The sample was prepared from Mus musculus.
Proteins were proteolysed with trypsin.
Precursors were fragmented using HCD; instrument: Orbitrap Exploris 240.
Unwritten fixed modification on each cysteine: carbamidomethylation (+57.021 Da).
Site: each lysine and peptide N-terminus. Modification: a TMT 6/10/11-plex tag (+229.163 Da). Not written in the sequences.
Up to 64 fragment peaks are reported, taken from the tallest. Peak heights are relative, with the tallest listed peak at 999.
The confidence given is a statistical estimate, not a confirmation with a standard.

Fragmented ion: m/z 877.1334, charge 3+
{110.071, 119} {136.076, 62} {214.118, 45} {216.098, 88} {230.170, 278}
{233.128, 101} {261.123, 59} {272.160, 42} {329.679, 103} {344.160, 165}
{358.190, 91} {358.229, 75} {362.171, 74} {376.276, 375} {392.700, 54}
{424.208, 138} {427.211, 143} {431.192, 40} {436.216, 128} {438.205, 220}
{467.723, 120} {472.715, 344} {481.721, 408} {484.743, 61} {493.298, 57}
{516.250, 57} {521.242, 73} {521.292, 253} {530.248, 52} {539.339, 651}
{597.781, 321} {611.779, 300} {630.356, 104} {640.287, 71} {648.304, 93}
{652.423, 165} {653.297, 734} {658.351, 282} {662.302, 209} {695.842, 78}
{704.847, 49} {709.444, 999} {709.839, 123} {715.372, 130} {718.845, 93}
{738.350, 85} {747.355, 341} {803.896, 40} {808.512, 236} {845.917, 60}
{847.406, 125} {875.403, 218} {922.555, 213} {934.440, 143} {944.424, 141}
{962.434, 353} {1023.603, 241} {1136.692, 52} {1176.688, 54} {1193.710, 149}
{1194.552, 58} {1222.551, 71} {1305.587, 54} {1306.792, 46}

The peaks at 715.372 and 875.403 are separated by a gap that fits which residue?
The observed gap, 160.031, agrees with the residue mass of cysteine (C) with carbamidomethylation, 160.031.

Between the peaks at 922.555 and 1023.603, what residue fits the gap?
For a gap of 101.048, the match is threonine (T), with residue mass 101.048.

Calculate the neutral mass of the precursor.
From (m/z − 1.00728) × 3 we get 2628.378 Da.

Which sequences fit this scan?
#1 GAYHGCSPYTLGLTNVGIYK (confident, 99%)

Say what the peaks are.
y4 = 709.444 | b10-H2O^2 = 653.297 | y2 = 539.339 | b7^2 = 481.721 | y1 = 376.276 | b7 = 962.434 | b7-H2O^2 = 472.715 | b12^2 = 747.355 | b9^2 = 611.779 | b4 = 658.351 | tag ion = 230.170 | b3 = 521.292 | y7 = 1023.603 | y5 = 808.512 | b6^2 = 438.205 | b6 = 875.403 | y6 = 922.555 | b10^2 = 662.302 | internal-PYT-H2O = 344.160 | y3 = 652.423 | y9 = 1193.710 | a7 = 934.440 | b7-H2O = 944.424 | b5 = 715.372 | a6 = 847.406 | b11-H2O^2 = 709.839 | immonium H = 110.071 | a4 = 630.356 | b4^2 = 329.679 | internal-PY-CO = 233.128 | b11^2 = 718.845 | b5^2 = 358.190 | internal-TN = 216.098 | b12-H2O^2 = 738.350 | b2 = 358.229 | internal-PYT = 362.171 | b8-H2O^2 = 521.242 | b9 = 1222.551 | immonium Y = 136.076 | internal-PY = 261.123 | a9 = 1194.552 | a3 = 493.298 | y9-NH3 = 1176.688 | b10-H2O = 1305.587 | b8^2 = 530.248 | y8 = 1136.692 | y10 = 1306.792 | internal-NV = 214.118 | internal-TLG = 272.160 | b13^2 = 803.896

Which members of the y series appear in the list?
y1, y2, y3, y4, y5, y6, y7, y8, y9 and y10.

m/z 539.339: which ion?
m/z 539.339 is assigned as y2, that is, the last 2 residues (YK), charge 1+.